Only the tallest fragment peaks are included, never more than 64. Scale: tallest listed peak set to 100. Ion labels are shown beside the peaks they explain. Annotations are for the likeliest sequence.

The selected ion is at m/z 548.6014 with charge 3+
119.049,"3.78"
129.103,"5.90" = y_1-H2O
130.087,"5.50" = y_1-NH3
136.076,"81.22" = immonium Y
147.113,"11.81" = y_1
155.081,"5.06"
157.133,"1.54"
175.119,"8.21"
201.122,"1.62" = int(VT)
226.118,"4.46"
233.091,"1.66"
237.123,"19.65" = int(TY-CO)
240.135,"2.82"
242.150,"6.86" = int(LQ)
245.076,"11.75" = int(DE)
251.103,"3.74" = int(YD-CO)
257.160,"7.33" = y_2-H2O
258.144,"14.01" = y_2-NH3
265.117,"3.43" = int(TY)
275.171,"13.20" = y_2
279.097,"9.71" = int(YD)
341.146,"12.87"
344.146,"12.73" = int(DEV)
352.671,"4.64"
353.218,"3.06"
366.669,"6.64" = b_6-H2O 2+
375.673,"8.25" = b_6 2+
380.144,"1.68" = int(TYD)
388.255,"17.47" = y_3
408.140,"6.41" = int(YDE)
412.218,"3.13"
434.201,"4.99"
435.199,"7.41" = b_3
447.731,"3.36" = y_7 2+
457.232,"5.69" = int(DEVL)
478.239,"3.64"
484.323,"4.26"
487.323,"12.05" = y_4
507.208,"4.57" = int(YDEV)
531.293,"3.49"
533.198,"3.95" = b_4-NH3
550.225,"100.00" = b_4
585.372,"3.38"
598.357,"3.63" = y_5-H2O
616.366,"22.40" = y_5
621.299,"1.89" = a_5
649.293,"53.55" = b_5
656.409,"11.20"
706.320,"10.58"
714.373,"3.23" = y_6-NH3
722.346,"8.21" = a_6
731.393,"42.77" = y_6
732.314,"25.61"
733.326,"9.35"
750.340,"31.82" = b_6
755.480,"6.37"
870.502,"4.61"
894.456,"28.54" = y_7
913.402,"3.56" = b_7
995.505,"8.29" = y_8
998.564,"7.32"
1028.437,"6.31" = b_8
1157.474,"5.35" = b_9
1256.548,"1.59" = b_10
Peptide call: RYDDVTYDEVLQK
Match confidence: 99%
Formula: C72H110N18O26
Monoisotopic mass: 1642.7839 Da
Precursor error: -0.9 ppm
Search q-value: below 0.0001
Protein: Uridylate kinase (pyrH, A1B965)
Taxon: Paracoccus denitrificans
Neutral mass: 1642.782 Da

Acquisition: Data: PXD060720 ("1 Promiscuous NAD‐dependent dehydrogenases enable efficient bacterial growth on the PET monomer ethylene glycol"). The sample material stems from Paracoccus denitrificans SD1. Conditions of this sample: material: cells. Proteolysis was carried out with trypsin. Mass spectrometer: Orbitrap Exploris 480. Fragmentation method: HCD.